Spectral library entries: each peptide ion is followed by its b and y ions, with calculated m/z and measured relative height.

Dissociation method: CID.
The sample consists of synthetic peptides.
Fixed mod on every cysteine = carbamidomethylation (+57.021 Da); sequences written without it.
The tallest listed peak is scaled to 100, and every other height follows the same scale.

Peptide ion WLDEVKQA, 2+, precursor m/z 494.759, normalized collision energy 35
BEGIN PEAKS
218.114=6% = y2
300.171=30% = b2
346.208=16% = y3
415.198=10% = b3
445.277=14% = y4
450.235=7% = b7++
544.240=7% = b4
574.320=9% = y5
643.309=13% = b5
689.346=100% = y6
771.404=14% = b6
802.430=8% = y7
899.462=2% = b7
END PEAKS

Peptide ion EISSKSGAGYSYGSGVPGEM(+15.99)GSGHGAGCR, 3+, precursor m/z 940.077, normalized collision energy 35
BEGIN PEAKS
392.171=2% = y3
463.208=1% = y4
503.203=2% = y10++
520.230=9% = y5
545.293=2% = b5
596.235=2% = y12++
615.786=1% = b12++
632.325=2% = b6
644.761=100% = y13++
657.289=3% = y6
687.812=2% = b14++
689.346=3% = b7
694.296=3% = y14++
714.310=7% = y7
716.323=4% = b15++
722.806=4% = y15++
760.384=4% = b8
766.322=7% = y16++
794.833=5% = y17++
801.342=4% = y8
814.384=1% = b17++
817.405=2% = b9
842.894=2% = b18++
858.364=11% = y9
876.365=18% = y18++
907.416=9% = b19++
919.881=11% = y19++
980.468=5% = b10
1001.413=2% = y20++
1005.399=4% = y10
1029.923=9% = y21++
1065.442=3% = y22++
1067.500=2% = b11
1093.953=10% = y23++
1134.442=2% = y11
1137.469=24% = y24++
1150.000=2% = b24++
1178.511=2% = b25++
1191.463=3% = y12
1201.516=5% = y25++
1214.030=3% = b26++
1230.564=3% = b12
1245.032=3% = y26++
1287.585=2% = b13
1288.516=71% = y13
1374.617=1% = b14
1431.639=1% = b15
1530.707=16% = b16
1531.638=13% = y16
END PEAKS

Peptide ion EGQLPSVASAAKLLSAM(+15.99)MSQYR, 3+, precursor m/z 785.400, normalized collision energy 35
BEGIN PEAKS
315.130=3% = b3
338.182=2% = y2
416.178=1% = y6++
428.214=3% = b4
466.241=2% = y3
495.213=3% = y8++
525.267=2% = b5
551.755=1% = y9++
553.273=4% = y4
570.306=1% = b12++
608.297=2% = y10++
626.848=2% = b13++
672.344=8% = y11++
683.390=5% = b14++
684.313=3% = y5
707.863=4% = y12++
711.367=3% = b7
726.906=3% = b15++
743.381=6% = y13++
762.425=8% = b16++
822.416=8% = y15++
831.349=6% = y6
835.943=2% = b17++
869.436=2% = b9
871.950=3% = y16++
901.463=3% = b18++
902.386=5% = y7
915.466=5% = y17++
940.473=2% = b10
944.979=2% = b19++
963.992=100% = y18++
989.418=10% = y8
1009.008=2% = b20++
1011.511=2% = b11
1020.534=11% = y19++
1084.564=2% = y20++
1090.540=3% = b21++
1102.502=1% = y9
1113.074=2% = y21++
1215.586=1% = y10
END PEAKS

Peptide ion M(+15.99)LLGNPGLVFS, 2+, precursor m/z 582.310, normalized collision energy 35
BEGIN PEAKS
253.118=45% = y2
261.127=4% = b2
352.187=10% = y3
374.211=9% = b3
431.232=3% = b4
545.275=62% = b5
619.345=57% = y6
699.349=1% = b7
733.388=4% = y7
790.409=9% = y8
812.433=25% = b8
911.502=100% = b9
1058.570=3% = b10
END PEAKS

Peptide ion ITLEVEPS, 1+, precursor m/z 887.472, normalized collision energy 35
BEGIN PEAKS
431.214=10% = y4
457.266=4% = b4
556.334=11% = b5
673.340=2% = y6
685.377=100% = b6
782.429=22% = b7
END PEAKS